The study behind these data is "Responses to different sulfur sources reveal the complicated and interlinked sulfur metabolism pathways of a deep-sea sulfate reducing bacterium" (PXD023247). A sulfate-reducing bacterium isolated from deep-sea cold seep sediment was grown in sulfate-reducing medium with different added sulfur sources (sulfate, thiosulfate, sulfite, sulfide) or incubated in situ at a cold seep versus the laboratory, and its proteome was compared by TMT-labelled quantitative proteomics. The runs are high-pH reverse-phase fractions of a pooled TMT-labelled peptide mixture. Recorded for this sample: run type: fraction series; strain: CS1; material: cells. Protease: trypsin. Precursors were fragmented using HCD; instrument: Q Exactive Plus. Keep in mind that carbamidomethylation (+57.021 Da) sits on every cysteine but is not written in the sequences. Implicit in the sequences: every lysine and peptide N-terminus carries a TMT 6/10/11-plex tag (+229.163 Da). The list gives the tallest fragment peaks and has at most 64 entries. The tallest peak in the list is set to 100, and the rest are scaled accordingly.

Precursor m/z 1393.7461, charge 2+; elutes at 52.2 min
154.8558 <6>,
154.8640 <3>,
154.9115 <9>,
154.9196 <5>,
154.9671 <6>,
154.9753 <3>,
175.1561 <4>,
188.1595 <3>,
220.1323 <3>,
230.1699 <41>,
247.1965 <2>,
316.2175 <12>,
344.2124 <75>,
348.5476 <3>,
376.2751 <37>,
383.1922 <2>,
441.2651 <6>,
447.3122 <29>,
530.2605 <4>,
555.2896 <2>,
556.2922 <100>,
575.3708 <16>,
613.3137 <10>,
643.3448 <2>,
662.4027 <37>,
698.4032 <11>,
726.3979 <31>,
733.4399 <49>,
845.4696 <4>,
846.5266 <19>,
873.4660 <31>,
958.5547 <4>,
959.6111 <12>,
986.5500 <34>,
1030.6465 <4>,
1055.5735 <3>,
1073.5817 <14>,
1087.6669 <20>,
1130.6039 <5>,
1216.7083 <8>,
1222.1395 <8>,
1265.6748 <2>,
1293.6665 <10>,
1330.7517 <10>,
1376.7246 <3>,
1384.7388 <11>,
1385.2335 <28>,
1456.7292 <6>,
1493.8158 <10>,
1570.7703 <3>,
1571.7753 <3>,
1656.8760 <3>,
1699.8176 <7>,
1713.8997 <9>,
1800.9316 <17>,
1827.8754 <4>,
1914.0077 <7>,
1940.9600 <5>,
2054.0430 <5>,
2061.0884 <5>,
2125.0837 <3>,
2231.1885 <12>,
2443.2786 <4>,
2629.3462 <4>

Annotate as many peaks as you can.
230.1699 is intact tag | 316.2175 is a1 | 344.2124 is b1 | 376.2751 is y1 | 383.1922 is internal PDGL | 441.2651 is b2 | 447.3122 is y2 | 530.2605 is internal PDGLF | 556.2922 is b3 | 575.3708 is y3 | 613.3137 is b4 | 643.3448 is internal PDGLFI | 662.4027 is y4 | 698.4032 is a5 | 726.3979 is b5 | 733.4399 is y5 | 845.4696 is a6 | 846.5266 is y6 | 873.4660 is b6 | 958.5547 is a7 | 959.6111 is y7 | 986.5500 is b7 | 1030.6465 is y8 | 1055.5735 is b8-H2O | 1073.5817 is b8 | 1087.6669 is y9 | 1130.6039 is b9 | 1216.7083 is y10 | 1222.1395 is y21++ | 1265.6748 is a10 | 1293.6665 is b10 | 1330.7517 is y11 | 1384.7388 is p-H2O++ | 1385.2335 is p-NH3++ | 1456.7292 is b11 | 1493.8158 is y12 | 1570.7703 is b12 | 1571.7753 is b12 isotope | 1656.8760 is y13 | 1699.8176 is b13 | 1713.8997 is y14 | 1800.9316 is y15 | 1827.8754 is b15 | 1914.0077 is y16 | 1940.9600 is b16 | 2054.0430 is b17 | 2061.0884 is y17 | 2125.0837 is b18 | 2231.1885 is y19 | 2443.2786 is y21

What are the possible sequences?
NPDGLFISGYYNEGALIASQAK
Reliability: 0.99
Alternative assignments: none

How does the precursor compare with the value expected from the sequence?
The calculated m/z equals 1393.7419; accordingly, the error equals +3.0 ppm.

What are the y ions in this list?
y1, y2, y3, y4, y5, y6, y7, y8, y9, y10, y11, y12, y13, y14, y15, y16, y17, y19 and y21.

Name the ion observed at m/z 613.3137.
It is b4 at m/z 613.3137: the first 4 residues (NPDG), charge 1+.